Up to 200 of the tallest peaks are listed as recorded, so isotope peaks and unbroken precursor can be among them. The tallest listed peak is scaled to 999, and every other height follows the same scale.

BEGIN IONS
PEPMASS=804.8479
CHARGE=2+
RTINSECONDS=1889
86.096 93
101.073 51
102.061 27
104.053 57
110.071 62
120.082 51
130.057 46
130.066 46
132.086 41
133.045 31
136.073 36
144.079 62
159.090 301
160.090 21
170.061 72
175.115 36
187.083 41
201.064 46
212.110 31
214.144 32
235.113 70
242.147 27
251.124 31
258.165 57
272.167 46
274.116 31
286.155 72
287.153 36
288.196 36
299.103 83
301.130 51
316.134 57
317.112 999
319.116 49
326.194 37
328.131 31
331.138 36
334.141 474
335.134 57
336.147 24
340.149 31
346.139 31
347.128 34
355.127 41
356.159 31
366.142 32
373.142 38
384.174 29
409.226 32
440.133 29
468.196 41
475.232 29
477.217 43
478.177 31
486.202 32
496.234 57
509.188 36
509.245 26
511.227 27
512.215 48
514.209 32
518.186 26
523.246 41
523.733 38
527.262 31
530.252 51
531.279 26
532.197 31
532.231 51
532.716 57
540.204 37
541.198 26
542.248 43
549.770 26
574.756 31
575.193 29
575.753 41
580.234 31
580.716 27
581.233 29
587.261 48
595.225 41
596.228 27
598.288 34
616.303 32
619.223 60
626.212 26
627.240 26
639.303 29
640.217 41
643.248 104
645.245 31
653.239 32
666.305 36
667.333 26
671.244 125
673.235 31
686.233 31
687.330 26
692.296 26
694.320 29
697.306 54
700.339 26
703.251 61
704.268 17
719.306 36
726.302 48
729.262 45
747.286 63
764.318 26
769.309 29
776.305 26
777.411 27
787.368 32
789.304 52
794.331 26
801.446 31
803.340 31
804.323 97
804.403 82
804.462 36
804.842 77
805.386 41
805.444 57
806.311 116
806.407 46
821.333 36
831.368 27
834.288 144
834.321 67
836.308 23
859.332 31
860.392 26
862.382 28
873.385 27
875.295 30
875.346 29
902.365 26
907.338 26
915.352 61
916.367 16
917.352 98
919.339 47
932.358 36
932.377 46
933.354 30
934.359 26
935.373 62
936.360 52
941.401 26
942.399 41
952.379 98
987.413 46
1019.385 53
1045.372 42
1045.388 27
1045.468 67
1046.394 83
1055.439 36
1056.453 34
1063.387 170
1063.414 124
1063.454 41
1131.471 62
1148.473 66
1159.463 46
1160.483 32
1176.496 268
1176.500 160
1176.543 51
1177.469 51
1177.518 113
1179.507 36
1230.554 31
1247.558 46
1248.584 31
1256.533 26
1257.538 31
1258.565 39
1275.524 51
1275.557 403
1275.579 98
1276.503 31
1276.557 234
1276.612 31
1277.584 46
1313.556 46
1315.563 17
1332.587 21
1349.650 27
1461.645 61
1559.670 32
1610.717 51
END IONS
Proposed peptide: unknown
Neutral mass: 1607.681 Da

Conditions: The analysed material came from Schistosoma haematobium. The sample: run type: fraction series; strain: Egyptian strain; extract: OFFGEL fraction, trypsin digest; fraction: 9. enzyme=trypsin. Acquisition was done on TripleTOF 5600.